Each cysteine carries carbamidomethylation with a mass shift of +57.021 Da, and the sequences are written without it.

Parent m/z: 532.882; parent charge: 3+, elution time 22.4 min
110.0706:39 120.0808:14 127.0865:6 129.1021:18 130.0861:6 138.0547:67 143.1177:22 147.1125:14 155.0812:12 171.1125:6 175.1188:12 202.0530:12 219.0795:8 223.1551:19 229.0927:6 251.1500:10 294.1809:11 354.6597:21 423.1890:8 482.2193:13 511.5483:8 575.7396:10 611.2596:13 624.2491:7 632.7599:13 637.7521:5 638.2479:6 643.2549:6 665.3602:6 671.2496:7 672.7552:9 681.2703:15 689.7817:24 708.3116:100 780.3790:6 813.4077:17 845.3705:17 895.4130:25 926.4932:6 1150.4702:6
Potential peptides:
#1 AM[Oxidation]NNSW[Dioxidation]HPECFR (prob. 0.90)
PTMs: oxidation on M2 and dioxidation on W6 | Calculated monoisotopic mass: 1595.6245 Da | Bond coverage: 8 of 11 | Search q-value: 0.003 | Neutral mass: 1595.624 Da | Residues whose order the peaks leave open: A1-M2, S5-W6, C10-F11
Fragment matches:
  110.0706 immonium H
  120.0808 immonium F
  155.0812 b2-CH4SO
  175.1188 y1
  219.0795 b2
  229.0927 int. NN
  354.6597 y5^2
  423.1890 y6^2
  482.2193 y3
  511.5483 prec-CH4SO^3
  575.7396 y8^2
  611.2596 y4
  624.2491 y9-NH3^2
  632.7599 y9^2
  681.2703 y10-NH3^2
  689.7817 y10^2
  708.3116 y5
  845.3705 y6
  1150.4702 y8

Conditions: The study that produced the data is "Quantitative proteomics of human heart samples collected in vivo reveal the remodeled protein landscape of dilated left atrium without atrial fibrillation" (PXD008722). Organism: Homo sapiens. Sample details: material: right atrium biopsy; clinical group: mitral valve regurgitation; fraction: 4. The peptides come from proteins digested with trypsin. Instrument: Q Exactive (fragmentation by HCD).